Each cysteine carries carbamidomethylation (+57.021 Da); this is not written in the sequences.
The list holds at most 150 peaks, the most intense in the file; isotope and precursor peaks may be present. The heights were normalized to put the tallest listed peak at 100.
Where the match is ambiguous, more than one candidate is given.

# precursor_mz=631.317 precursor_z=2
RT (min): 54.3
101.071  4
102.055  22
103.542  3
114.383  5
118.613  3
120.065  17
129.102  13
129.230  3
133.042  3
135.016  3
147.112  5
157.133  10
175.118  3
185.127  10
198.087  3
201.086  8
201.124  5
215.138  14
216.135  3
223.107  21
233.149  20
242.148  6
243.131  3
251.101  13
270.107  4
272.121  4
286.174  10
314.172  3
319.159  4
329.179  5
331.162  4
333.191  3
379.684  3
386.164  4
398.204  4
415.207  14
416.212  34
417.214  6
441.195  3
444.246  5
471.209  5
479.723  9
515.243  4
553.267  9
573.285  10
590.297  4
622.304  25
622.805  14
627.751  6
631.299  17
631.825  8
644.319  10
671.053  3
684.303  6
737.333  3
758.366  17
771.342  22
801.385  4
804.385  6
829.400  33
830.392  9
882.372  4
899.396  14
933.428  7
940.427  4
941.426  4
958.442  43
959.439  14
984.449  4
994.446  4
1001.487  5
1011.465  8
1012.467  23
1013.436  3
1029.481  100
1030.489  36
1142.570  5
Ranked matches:
1. KSDLEANAEALT (confident)
Cleavage: one end was not made by the enzyme
Identified fragments:
* 120.065 = y1
* 233.149 = y2
* 216.135 = b2
* 331.162 = b3
* 444.246 = b4
* 573.285 = b5
* 644.319 = b6
* 758.366 = b7
* 379.684 = b7++
* 829.400 = b8
* 415.207 = b8++
* 958.442 = b9
* 479.723 = b9++
* 1029.481 = b10
* 515.243 = b10++
* 1142.570 = b11
* 102.055 = y1-H2O
* 215.138 = y2-H2O
* 286.174 = y3-H2O
* 940.427 = b9-H2O
* 941.426 = b9-NH3
* 471.209 = b9-NH3++
* 1011.465 = b10-H2O
* 1012.467 = b10-NH3
* 1001.487 = a10
* 622.304 = parent-H2O++
* 157.133 = int(AL-CO)
* 185.127 = int(AL)
* 201.086 = int(EA)
* 243.131 = int(LE)
* 272.121 = int(AEA)
* 314.172 = int(LEA)
* 386.164 = int(EANA)
* 622.805 = parent-H2O++ isotope
* 959.439 = b9 isotope
* 1030.489 = b10 isotope

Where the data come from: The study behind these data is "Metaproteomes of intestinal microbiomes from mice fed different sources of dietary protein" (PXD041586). The sample: strain: C57BL/6J; material: feces; treatment: 20% casein protein diet. For digestion, trypsin was used. Instrument used: Q Exactive HF. Fragmentation used: HCD.